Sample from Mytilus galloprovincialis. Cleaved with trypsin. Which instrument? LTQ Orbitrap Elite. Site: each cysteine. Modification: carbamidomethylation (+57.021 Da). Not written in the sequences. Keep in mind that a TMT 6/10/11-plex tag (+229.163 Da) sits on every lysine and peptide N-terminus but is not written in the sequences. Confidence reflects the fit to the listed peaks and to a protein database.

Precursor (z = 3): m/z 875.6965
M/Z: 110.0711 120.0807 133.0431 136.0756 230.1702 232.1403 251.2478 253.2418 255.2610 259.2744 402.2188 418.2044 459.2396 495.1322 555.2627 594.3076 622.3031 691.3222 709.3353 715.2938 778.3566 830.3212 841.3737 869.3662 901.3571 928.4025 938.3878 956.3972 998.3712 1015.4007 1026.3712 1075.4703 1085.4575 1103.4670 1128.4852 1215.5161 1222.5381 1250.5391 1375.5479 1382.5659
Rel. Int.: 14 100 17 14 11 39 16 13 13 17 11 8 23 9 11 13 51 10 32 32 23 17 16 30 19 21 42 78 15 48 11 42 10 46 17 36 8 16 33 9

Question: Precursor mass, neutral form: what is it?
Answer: 2624.068 Da [(m/z − 1.00728) × 3].

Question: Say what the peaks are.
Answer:
232.1403: y2
418.2044: y4
555.2627: y5
715.2938: y6
830.3212: y7
901.3571: y8
1015.4007: y9
1128.4852: y10
1215.5161: y11
1375.5479: y12
402.2188: b2
459.2396: b3
622.3031: b4
709.3353: b5
869.3662: b6
956.3972: b7
1103.4670: b8
1250.5391: b9
998.3712: y9-NH3
691.3222: b5-H2O
938.3878: b7-H2O
1085.4575: b8-H2O
594.3076: a4
841.3737: a6
928.4025: a7
1075.4703: a8
1222.5381: a9
110.0711: imm H
120.0807: imm F
133.0431: imm C(cam)
136.0756: imm Y
230.1702: tag ion

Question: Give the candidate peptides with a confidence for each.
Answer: GDGYSCSFFCSINADCHADGR (firm, 99%)

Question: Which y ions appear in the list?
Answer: y2, y4, y5, y6, y7, y8, y9, y10, y11 and y12.

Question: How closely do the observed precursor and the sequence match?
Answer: Using the theoretical m/z of 875.6967, one obtains an error of -0.2 ppm.

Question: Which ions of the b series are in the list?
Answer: b2, b3, b4, b5, b6, b7, b8 and b9.